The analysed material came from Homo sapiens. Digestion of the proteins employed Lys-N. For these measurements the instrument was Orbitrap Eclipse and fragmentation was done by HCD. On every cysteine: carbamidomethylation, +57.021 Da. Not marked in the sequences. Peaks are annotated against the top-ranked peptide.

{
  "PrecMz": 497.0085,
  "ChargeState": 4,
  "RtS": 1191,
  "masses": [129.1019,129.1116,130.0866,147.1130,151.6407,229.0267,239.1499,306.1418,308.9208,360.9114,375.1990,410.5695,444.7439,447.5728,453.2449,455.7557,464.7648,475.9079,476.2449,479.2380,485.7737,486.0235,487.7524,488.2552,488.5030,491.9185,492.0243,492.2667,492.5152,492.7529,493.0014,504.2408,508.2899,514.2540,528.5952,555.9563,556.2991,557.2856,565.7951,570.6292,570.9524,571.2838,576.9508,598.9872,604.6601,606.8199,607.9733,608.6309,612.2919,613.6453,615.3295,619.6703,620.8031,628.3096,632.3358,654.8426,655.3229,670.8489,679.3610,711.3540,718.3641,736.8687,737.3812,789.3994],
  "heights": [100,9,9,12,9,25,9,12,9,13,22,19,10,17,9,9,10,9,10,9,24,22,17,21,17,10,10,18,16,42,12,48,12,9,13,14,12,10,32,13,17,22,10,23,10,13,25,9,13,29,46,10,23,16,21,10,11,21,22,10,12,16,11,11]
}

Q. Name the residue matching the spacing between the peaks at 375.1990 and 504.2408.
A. The interval measures 129.0418 and matches glutamate (E), residue mass 129.0426.

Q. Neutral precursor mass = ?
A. The neutral mass is 1984.005 Da, from (m/z − 1.00728) × 4.

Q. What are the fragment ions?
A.
129.1116	imm(R)
239.1499	b2-18
306.1418	b5-17^2
375.1990	y3
453.2449	y11^3
492.5152	prec-18^4
492.7529	prec-17^4
493.0014	prec-17^4 M+1
504.2408	y4
508.2899	y8^2
557.2856	y9-17^2
565.7951	y9^2
576.9508	y14^3
606.8199	y10-17^2
612.2919	b10-17^2
615.3295	y10^2
620.8031	b10^2
628.3096	b5
632.3358	y5
670.8489	y11-17^2
679.3610	y11^2
736.8687	y12^2

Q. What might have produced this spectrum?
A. KQQQDQVDRNIKEARE
Certainty: 99%
Could also be: n/a

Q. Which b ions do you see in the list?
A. b5 and b10.

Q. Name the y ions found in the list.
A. y3, y4, y5, y8, y9, y10, y11, y12 and y14.